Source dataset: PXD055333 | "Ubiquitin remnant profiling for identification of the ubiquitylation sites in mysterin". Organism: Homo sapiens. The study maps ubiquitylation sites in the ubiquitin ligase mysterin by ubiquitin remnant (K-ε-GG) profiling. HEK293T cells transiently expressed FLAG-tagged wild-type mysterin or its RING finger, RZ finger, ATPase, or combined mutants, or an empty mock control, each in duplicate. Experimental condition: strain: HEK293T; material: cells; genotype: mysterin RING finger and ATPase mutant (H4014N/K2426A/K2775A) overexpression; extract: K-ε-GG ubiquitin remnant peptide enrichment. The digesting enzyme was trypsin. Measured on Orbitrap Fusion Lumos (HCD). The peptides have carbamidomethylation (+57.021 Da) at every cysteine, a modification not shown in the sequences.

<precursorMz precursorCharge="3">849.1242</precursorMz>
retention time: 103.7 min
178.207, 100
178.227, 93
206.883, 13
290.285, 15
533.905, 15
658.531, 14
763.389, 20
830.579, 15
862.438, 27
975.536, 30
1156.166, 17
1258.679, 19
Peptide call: ATK(+114.04)ELLSTITDPSVIVMADWLK (0.60)
Neutral mass: 2544.351 Da
What each peak is: y6 = 763.389 | y7 = 862.438 | y8 = 975.536 | y11 = 1258.679